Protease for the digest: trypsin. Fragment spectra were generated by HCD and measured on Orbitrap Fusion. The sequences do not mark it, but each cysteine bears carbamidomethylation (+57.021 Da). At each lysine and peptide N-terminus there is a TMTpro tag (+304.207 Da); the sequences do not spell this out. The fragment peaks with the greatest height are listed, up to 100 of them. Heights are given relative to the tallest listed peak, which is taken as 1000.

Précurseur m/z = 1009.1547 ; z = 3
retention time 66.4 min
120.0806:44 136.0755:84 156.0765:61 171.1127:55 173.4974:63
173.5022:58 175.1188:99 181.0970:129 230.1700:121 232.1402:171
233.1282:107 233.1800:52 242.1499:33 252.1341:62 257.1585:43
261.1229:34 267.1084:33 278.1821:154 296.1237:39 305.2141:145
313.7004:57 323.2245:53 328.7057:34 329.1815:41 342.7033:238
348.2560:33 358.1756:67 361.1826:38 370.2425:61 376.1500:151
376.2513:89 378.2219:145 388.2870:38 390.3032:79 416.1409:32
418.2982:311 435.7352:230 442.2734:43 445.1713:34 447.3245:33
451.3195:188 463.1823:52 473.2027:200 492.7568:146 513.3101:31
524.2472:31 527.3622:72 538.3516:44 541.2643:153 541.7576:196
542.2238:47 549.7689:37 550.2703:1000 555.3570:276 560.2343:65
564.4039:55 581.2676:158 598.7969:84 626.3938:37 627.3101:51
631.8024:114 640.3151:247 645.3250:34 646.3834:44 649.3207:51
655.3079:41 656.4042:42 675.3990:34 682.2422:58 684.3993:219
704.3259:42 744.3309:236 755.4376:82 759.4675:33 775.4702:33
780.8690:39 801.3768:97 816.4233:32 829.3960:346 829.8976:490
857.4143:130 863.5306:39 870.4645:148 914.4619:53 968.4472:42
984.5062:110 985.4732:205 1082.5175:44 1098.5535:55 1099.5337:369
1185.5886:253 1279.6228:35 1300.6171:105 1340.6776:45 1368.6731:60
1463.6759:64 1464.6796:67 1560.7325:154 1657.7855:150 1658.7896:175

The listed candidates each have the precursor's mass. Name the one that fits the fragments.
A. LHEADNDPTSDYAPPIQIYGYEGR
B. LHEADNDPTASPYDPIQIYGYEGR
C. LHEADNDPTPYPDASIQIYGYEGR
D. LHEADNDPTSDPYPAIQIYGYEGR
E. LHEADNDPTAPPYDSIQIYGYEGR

(E)

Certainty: 99%
Peak annotations: 550.27 -> b7++ | 829.90 -> y14++ iso1 | 1099.53 -> b7 | 829.40 -> y14++ | 418.30 -> b1 | 555.36 -> b2 | 1185.59 -> y10 | 640.32 -> b9-H2O++ | 342.70 -> b3++ | 744.33 -> y6 | 435.74 -> b5++ | 684.40 -> b3 | 985.47 -> y8 | 473.20 -> int(PPYD) | 541.76 -> b7-NH3++ | 1658.79 -> y14 iso1 | 232.14 -> y2 | 581.27 -> y5 | 1560.73 -> y13 | 278.18 -> b2++ | 541.26 -> b7-H2O++ | 376.15 -> int(PYD) | 1657.79 -> y14 | 870.46 -> b5 | 492.76 -> b6++ | 378.22 -> b4++ | 305.21 -> intact tag | 857.41 -> y7 | 181.10 -> y3++ | 984.51 -> b6 | 233.13 -> int(PY-CO) | 1300.62 -> y11 | 175.12 -> y1 | 598.80 -> b8++ | 136.08 -> immonium Y | 755.44 -> b4 | 390.30 -> a1 | 527.36 -> a2 | 1464.68 -> y12 iso1 | 358.18 -> int(PPY) | 560.23 -> int(PPYDS) | 1463.68 -> y12 | 1368.67 -> b10 | 1098.55 -> y9 | 463.18 -> int(PYDS) | 627.31 -> int(PTAPPY) | 649.32 -> b9++ | 1340.68 -> a10 | 656.40 -> a3 | 704.33 -> int(PYDSIQ) | 968.45 -> y8-NH3 | 329.18 -> int(SIQ) | 780.87 -> y13++ | 361.18 -> y3 | 1279.62 -> b9-H2O | 261.12 -> int(PY) | 267.11 -> int(HE) | 242.15 -> int(IQ) | 416.14 -> int(ADND) | 524.25 -> y4